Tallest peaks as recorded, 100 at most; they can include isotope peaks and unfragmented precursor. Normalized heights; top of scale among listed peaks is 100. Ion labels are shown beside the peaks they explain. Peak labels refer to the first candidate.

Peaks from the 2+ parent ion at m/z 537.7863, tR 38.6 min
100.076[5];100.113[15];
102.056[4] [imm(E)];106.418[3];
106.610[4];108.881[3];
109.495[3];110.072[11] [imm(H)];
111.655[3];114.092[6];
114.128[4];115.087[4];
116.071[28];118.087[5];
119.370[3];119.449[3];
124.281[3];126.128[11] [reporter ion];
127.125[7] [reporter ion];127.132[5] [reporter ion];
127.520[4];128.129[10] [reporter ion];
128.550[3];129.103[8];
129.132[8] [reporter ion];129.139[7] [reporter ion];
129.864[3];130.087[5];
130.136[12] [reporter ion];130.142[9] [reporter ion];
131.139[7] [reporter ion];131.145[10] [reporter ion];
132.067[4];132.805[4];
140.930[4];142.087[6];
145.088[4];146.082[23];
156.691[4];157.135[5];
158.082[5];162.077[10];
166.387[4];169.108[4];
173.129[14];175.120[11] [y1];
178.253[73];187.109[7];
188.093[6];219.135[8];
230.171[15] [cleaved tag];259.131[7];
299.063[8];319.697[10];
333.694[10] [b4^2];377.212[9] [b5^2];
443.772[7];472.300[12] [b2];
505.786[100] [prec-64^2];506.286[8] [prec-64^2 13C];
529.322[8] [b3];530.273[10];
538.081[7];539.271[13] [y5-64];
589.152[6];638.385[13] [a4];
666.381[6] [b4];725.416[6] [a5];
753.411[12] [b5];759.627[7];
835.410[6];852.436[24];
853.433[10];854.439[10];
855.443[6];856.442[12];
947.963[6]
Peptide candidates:
- (+229.16)-LEGHSM(+15.99)R	90%
Modifications: a TMT 6/10/11-plex tag on the N-terminus and oxidation on M6 | Calculated mass: 1073.5491 Da | Precursor mass error: +8.3 ppm | Bond coverage: 5 of 6 | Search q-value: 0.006 | Species: Desulfitobacterium hafniense | Stretches of unproven order: L1-E2

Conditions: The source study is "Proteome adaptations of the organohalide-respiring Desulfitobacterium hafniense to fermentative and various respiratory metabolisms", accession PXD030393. This sample is of Desulfitobacterium hafniense DCB-2 origin. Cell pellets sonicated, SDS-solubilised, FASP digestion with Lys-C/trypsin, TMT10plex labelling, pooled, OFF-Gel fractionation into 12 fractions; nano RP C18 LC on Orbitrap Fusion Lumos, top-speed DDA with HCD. Conditions of this sample: strain: DCB-2; material: cells; extract: OFF-Gel peptide fraction; fraction: 09. Cleaved with trypsin. These are HCD spectra acquired on Orbitrap Fusion Lumos.